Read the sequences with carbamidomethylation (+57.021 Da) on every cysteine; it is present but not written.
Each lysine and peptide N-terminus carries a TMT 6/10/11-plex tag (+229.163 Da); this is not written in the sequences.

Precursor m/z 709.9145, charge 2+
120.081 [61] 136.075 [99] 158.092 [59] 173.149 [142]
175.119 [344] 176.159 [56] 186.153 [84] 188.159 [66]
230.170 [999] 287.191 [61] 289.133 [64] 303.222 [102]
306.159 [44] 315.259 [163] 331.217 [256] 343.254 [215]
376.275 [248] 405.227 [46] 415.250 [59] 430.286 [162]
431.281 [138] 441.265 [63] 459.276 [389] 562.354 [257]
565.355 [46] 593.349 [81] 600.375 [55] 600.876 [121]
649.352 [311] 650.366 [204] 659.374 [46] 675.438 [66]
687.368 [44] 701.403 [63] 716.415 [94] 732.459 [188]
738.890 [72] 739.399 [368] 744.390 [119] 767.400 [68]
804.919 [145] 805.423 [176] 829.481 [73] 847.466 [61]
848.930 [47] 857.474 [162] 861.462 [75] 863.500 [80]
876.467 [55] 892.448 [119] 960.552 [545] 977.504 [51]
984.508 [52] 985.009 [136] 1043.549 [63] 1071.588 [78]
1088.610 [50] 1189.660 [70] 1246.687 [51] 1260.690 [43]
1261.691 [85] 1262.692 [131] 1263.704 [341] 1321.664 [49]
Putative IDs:
#1 TQPMGLWK 99%
Mods: only the fixed ones
Chemical formula: C60[13C]8H109N13[15N]2O15S
Mass error: -0.9 ppm
Intensity explained: 45%
Protein: Alpha-methylacyl-CoA racemase (Amacr, O09174)
Stretches of unproven order: none
Annotation:
* 376.275 = y1 +K
* 562.354 = y2 +W
* 675.438 = y3 +L
* 732.459 = y4 +G
* 863.500 = y5 +M
* 960.552 = y6 +P
* 1088.610 = y7 +Q
* 331.217 = b1 +T
* 459.276 = b2 +Q
* 687.368 = b4 +PM
* 744.390 = b5 +G
* 857.474 = b6 +L
* 1043.549 = b7 +W
* 1071.588 = y7-17
* 441.265 = b2-18
* 303.222 = a1
* 431.281 = a2
* 659.374 = a4
* 829.481 = a6
* 701.403 = p-17^2+
* 230.170 = tag ion
Another precursor seems to contribute: LSYGPEEKDMIVMR/3 at m/z 709.38, with y1 175.119, y2 306.159, y3 405.227, b2 430.286, b3 593.349, y5 649.352, b4 650.366, b6 876.467

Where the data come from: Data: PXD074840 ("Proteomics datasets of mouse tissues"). The sample analysed here came from Mus musculus. Experimental condition: strain: C57BL/6N; sex: male and female mixed in TMT set. The digest was prepared with trypsin. The spectra come from Orbitrap Exploris 240, and fragmentation was by HCD.